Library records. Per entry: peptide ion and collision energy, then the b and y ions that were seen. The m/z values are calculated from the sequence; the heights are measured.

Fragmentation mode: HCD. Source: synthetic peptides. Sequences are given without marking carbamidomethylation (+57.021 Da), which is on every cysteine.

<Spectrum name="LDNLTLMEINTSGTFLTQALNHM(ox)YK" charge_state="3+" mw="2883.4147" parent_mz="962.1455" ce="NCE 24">
<m_z>229.118 310.176 343.161 456.245 457.212 557.293 594.270 670.377 708.313 770.385 801.417 813.901 821.397 864.425 892.435 921.446 930.460 977.988 1020.493 1042.510 1108.030 1121.541 1157.587 1164.572 1214.612 1215.096 1234.625 1271.638 1626.794</m_z>
<I>0.13 0.04 0.66 0.24 0.05 0.29 0.04 0.23 0.05 0.06 0.11 0.12 0.06 0.13 0.06 0.46 0.09 0.45 0.04 0.73 1.00 0.11 0.06 0.65 0.06 0.65 0.05 0.08 0.05</I>
<label>"b2" "y2" "b3" "b4" "y3" "b5" "y4" "b6" "y5" "y13++" "b7" "y14++" "y6" "y15++" "y7" "y16++" "b8" "y17++" "y8" "y18++" "y19++" "y9" "b10" "y20++" "b22++" "y21++" "y10" "y22++" "y14"</label>
</Spectrum>

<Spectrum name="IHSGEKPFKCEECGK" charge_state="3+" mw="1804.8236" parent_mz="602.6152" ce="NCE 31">
<m_z>147.113 204.134 251.150 338.182 364.165 375.201 391.644 395.204 455.691 493.208 512.782 524.246 577.752 592.798 622.250 641.800 652.341 657.319 706.321 721.840 734.832 778.348 782.281 801.856 830.366 846.877 896.462 910.376 1057.444 1154.497 1282.592</m_z>
<I>0.05 0.07 0.54 0.05 0.11 0.01 0.01 0.01 0.03 0.04 0.01 0.02 0.08 0.01 0.03 0.09 0.01 0.01 0.01 0.01 0.12 1.00 0.13 0.01 0.01 0.07 0.01 0.05 0.03 0.17 0.01</I>
<label>"y1" "y2" "b2" "b3" "y3" "b7++" "y6++" "b4" "y7++" "y4" "b9++" "b5" "y9++" "b10++" "y5" "y10++" "b6" "b11++" "y11++" "b12++" "y12++" "y13++" "y6" "b13++" "b14++" "y14++" "b8" "y7" "y8" "y9" "y10"</label>
</Spectrum>

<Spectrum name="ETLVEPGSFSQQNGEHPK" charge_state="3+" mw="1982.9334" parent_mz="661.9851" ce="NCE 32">
<m_z>147.113 231.098 244.166 344.182 381.224 443.250 512.744 567.289 572.293 586.278 629.794 658.305 681.331 706.831 771.353 809.390 820.887 877.429 937.449 1024.481 1171.549 1258.581 1315.603 1412.655</m_z>
<I>0.03 0.08 0.26 0.07 0.07 0.03 0.03 0.05 0.01 0.04 0.04 0.06 0.09 1.00 0.11 0.08 0.04 0.02 0.05 0.16 0.05 0.02 0.02 0.03</I>
<label>"y1" "b2" "y2" "b3" "y3" "b4" "y9++" "y5" "b5" "y10++" "y11++" "y12++" "y6" "y13++" "y14++" "y7" "y15++" "y16++" "y8" "y9" "y10" "y11" "y12" "y13"</label>
</Spectrum>

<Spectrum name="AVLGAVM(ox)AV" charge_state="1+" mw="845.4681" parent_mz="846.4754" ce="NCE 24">
<m_z>336.159 341.218 412.255 435.227 511.324 563.286 658.359 676.370 729.396</m_z>
<I>0.44 0.10 0.40 0.36 0.75 0.35 0.80 0.65 1.00</I>
<label>"y3" "b4" "b5" "y4" "b6" "y6" "b7" "y7" "b8"</label>
</Spectrum>

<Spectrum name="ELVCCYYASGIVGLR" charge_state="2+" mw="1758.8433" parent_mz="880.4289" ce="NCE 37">
<m_z>175.119 243.134 288.203 342.202 345.224 444.293 557.377 614.398 701.430 772.468 935.531 1098.594 1258.625 1418.656 1517.724</m_z>
<I>0.43 0.93 0.06 0.12 0.25 0.23 0.06 0.32 0.50 0.97 1.00 0.77 0.61 0.69 0.11</I>
<label>"y1" "b2" "y2" "b3" "y3" "y4" "y5" "y6" "y7" "y8" "y9" "y10" "y11" "y12" "y13"</label>
</Spectrum>

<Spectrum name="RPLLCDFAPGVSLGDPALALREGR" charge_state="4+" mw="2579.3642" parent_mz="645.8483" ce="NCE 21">
<m_z>378.197 451.731 480.329 485.276 487.250 491.793 535.776 536.634 549.307 560.313 564.287 577.817 613.821 634.359 657.337 677.875 727.410 742.390 755.387 755.920 804.447 839.965 848.430 902.455 973.492 1127.567</m_z>
<I>0.02 0.08 0.01 0.01 0.23 0.04 0.02 1.00 0.03 0.06 0.05 0.22 0.07 0.09 0.04 0.24 0.04 0.02 0.05 0.07 0.46 0.03 0.02 0.06 0.30 0.02</I>
<label>"b6++" "b7++" "b4" "y14+++" "b8++" "y9++" "b9++" "y16+++" "y10++" "y17+++" "b10++" "y11++" "b11++" "y12++" "b12++" "y13++" "y14++" "b14++" "b6" "y15++" "y16++" "y17++" "b16++" "b7" "b8" "b10"</label>
</Spectrum>

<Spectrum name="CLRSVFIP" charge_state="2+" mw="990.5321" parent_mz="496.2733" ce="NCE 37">
<m_z>116.071 229.155 274.122 430.223 517.255 616.324 763.392 876.476</m_z>
<I>1.00 0.06 0.02 0.07 0.07 0.27 0.74 0.08</I>
<label>"y1" "y2" "b2" "b3" "b4" "b5" "b6" "b7"</label>
</Spectrum>

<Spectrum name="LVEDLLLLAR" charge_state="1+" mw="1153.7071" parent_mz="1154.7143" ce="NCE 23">
<m_z>175.119 246.156 683.397 698.492 796.482 813.519 909.566 980.603</m_z>
<I>0.19 0.05 0.13 1.00 0.16 0.24 0.17 0.10</I>
<label>"y1" "y2" "b6" "y6" "b7" "y7" "b8" "b9"</label>
</Spectrum>

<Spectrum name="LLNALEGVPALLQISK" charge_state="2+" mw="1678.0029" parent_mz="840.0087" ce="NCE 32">
<m_z>147.113 227.175 341.218 347.229 412.255 475.287 525.340 588.372 701.456 869.545 968.614 1025.635 1154.678 1267.762 1338.799</m_z>
<I>0.05 0.14 0.25 0.06 0.32 0.11 0.08 0.11 0.09 1.00 0.07 0.34 0.43 0.13 0.08</I>
<label>"y1" "b2" "b3" "y3" "b4" "y4" "b5" "y5" "y6" "y8" "y9" "y10" "y11" "y12" "y13"</label>
</Spectrum>

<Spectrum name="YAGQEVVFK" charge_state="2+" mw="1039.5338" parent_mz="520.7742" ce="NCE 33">
<m_z>147.113 235.108 292.129 294.181 375.213 393.250 403.724 420.188 492.318 549.230 621.361 648.299 747.367 749.419 806.441 877.478</m_z>
<I>0.15 0.53 0.05 0.36 0.01 0.28 0.01 0.02 0.14 0.01 0.18 0.02 0.01 0.06 1.00 0.49</I>
<label>"y1" "b2" "b3" "y2" "y6++" "y3" "y7++" "b4" "y4" "b5" "y5" "b6" "b7" "y6" "y7" "y8"</label>
</Spectrum>

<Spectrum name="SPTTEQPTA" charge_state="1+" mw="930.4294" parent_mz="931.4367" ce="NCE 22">
<m_z>185.092 191.103 286.140 288.155 387.187 416.214 516.230 545.257 644.289 646.304 741.341 747.352 842.389 844.405</m_z>
<I>0.01 0.01 0.01 0.06 0.02 0.14 0.09 0.02 1.00 0.02 0.04 0.02 0.08 0.01</I>
<label>"b2" "y2" "b3" "y3" "b4" "y4" "b5" "y5" "b6" "y6" "b7" "y7" "b8" "y8"</label>
</Spectrum>

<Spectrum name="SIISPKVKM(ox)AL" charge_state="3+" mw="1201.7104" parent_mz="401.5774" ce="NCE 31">
<m_z>132.102 201.123 203.139 350.174 353.220 401.746 445.262 478.269 501.804 577.338 705.433 802.486 889.518</m_z>
<I>0.14 0.65 0.11 0.09 0.05 1.00 0.46 0.20 0.20 0.22 0.24 0.59 0.22</I>
<label>"y1" "b2" "y2" "y3" "y6++" "y7++" "y8++" "y4" "y9++" "y5" "y6" "y7" "y8"</label>
</Spectrum>

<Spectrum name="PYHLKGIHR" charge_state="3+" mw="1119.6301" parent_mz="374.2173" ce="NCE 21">
<m_z>156.593 175.119 241.645 261.123 305.693 312.178 320.184 348.695 362.235 398.182 405.237 425.262 430.764 473.767 482.283 511.266 512.296 610.378 639.361 723.462</m_z>
<I>0.01 0.16 0.10 0.12 0.10 0.13 0.27 0.03 0.18 0.19 0.04 0.06 1.00 0.08 0.61 0.07 0.98 0.18 0.02 0.15</I>
<label>"y2++" "y1" "y4++" "b2" "y5++" "y2" "b5++" "b6++" "y6++" "b3" "b7++" "y3" "y7++" "b8++" "y4" "b4" "y8++" "y5" "b5" "y6"</label>
</Spectrum>